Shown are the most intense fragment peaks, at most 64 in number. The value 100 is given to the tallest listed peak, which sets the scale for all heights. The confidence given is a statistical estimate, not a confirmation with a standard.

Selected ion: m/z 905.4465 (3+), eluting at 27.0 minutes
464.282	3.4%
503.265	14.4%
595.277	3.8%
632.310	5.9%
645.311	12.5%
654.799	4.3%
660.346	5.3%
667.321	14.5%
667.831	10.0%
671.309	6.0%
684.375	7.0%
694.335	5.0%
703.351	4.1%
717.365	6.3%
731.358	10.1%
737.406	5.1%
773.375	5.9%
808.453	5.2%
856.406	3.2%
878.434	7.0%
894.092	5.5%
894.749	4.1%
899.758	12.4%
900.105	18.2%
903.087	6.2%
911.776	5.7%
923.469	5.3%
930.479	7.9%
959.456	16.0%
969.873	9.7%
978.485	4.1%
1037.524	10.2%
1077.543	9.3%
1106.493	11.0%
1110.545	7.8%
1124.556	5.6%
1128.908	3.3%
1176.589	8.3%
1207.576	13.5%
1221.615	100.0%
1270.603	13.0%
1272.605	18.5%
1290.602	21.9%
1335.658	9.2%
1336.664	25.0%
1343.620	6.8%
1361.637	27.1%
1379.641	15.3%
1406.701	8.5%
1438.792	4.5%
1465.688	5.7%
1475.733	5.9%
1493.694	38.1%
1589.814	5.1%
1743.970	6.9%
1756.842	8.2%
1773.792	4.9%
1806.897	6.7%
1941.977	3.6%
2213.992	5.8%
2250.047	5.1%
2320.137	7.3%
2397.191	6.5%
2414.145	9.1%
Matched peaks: 464.28 y4; 737.41 y7; 808.45 y8; 923.47 y9; 1037.52 y10; 1124.56 y11; 1221.62 y12; 1335.66 y13; 1406.70 y14; 878.43 y17++; 2414.15 y22; 773.38 b6; 959.46 b7; 1106.49 b8; 1207.58 b9; 654.80 b10++; 1379.64 b11; 1493.69 b12; 595.28 b9-H2O++; 1290.60 b10-H2O; 1361.64 b11-H2O; 1773.79 b15-H2O; 1465.69 a12; 899.76 precursor-NH3+++
Suggested sequence: YHPDFLWFTTANPSNDATTAFGLK
Confidence in the match: 0.99
Modifications: none
Calculated mass: 2713.2813 Da
Mass error: +13.4 ppm
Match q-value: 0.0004
Observed mass: 2713.318 Da
Stretches of unproven order: Y1-H2, P3-L6, T18-A20, F21-K24

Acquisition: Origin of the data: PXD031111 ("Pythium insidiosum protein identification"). The sample originates from Pythium sp. PV So7. The sample: strain: Pi-S; material: cell-free culture filtrate; medium: Sabouraud dextrose broth; time: 7 days; treatment: 37 °C (body temperature). The peptides come from proteins digested with trypsin. Instrument of acquisition: Bruker Daltonics micrOTOF series.